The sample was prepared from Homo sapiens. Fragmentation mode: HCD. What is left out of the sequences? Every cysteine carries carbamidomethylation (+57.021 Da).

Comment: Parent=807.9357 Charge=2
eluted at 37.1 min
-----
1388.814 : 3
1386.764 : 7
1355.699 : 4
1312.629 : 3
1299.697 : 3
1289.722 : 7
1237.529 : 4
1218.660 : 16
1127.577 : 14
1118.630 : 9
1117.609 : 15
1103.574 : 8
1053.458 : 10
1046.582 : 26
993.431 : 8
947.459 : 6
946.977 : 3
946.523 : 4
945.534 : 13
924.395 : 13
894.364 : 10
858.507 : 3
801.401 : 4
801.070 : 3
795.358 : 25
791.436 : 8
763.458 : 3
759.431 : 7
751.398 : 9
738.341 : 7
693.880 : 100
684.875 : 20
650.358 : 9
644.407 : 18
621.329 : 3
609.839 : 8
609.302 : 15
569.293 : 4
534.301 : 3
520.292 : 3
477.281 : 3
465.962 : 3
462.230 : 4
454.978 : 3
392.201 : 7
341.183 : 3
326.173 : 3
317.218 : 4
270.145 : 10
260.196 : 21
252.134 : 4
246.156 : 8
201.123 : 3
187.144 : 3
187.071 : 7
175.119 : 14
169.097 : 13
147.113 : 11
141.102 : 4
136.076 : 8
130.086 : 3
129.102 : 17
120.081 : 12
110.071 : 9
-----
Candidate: IDPATATSVDLRDIK
Reliability: 99%
Alternative assignments: none in contention
PTMs: none
Molecular formula: C69H119N19O25
Precursor error: -3.5 ppm
Cleavages seen: 12 of 14
Protein: T-complex protein 1 subunit delta (CCT4, P50991)
Position in protein: 195-209
Taxon: Homo sapiens
Residues the ladder does not order: L11-D13
Peak assignments:
  129.102 y1-H2O
  130.086 y1-NH3
  141.102 internal PA-CO
  147.113 y1
  169.097 internal PA
  201.123 a2
  252.134 internal PAT-H2O
  260.196 y2
  270.145 internal PAT
  326.173 b3
  341.183 internal PATA
  569.293 b6
  609.839 y11(2+)
  644.407 y5
  684.875 y13-H2O(2+)
  693.880 y13(2+)
  751.398 y14(2+)
  759.431 y6
  858.507 y7
  945.534 y8
  1046.582 y9
  1117.609 y10
  1218.660 y11
  1289.722 y12
  1355.699 b13
  1386.764 y13